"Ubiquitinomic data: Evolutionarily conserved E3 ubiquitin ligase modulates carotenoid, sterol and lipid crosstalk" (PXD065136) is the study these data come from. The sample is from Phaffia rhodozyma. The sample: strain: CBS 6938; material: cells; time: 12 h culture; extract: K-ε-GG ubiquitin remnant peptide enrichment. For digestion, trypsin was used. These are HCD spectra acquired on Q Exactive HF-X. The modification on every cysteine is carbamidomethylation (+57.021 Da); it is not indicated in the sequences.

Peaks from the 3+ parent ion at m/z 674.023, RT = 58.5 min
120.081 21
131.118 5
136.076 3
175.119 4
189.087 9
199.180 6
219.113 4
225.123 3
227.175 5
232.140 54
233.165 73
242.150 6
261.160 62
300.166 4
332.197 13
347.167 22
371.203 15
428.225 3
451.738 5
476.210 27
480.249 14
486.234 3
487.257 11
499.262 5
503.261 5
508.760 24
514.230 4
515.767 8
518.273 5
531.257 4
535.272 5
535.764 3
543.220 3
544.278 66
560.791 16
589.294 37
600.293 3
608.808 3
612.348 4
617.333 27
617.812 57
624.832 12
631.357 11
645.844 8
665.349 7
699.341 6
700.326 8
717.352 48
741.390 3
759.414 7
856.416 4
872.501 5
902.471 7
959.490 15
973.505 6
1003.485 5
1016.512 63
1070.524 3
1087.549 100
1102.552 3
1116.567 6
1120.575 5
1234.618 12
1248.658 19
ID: IQGPNYVPGQKSDLYVK[GG] (60%)
Precursor neutral mass: 2019.047 Da
Fragment ions:
mz,ion
261.16,y1 +K[GG]
1248.66,y10
624.83,y10 2+
242.15,b2 +IQ
665.35,y11-H2O 2+
225.12,b2-NH3
136.08,imm(Y)
Probable co-eluting peptide: LIFAGKQLEDGR (2+), giving y1 175.12, b2 227.18, y2 232.14, y3 347.17, y4 476.21, y5 589.29, y6 717.35, y8 902.47, y9 973.51, y10 1120.58